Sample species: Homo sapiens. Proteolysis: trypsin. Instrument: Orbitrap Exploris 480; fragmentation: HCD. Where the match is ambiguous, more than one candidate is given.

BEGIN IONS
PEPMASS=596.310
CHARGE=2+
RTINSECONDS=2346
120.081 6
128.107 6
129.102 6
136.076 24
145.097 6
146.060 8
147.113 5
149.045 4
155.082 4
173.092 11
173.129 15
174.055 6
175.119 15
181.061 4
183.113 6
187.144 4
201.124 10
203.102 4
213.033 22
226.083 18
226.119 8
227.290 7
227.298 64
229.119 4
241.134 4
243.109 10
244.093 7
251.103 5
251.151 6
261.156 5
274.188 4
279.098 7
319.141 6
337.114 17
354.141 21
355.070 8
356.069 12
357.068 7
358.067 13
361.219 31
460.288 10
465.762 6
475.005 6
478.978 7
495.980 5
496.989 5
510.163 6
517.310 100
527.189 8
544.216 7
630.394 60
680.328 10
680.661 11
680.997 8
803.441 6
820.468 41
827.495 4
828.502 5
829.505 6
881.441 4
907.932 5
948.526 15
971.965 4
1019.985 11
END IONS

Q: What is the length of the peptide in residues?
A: A total of 10 residues.

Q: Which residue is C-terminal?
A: Arginine, R.

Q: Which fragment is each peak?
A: 175.12 [y1 +R], 274.19 [y2 +V], 361.22 [y3 +S], 460.29 [y4 +V], 517.31 [y5 +G], 630.39 [y6 +L], 820.47 [y7 +W[+3.9949]], 948.53 [y8 +Q], 244.09 [b2 +EN], 803.44 [y7-NH3], 465.76 [y8-H2O^2+], 226.08 [b2-H2O], 354.14 [b3-H2O], 544.22 [b4-H2O], 243.11 [int NQ], 319.14 [int QW[+3.9949]]

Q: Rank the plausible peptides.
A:
1. ENQW[+3.9949]LGVSVR [90%]

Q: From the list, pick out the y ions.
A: y1, y2, y3, y4, y5, y6, y7 and y8.

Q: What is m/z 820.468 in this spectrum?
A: The peak at m/z 820.468 is y7: the last 7 residues (WLGVSVR), charge 1+.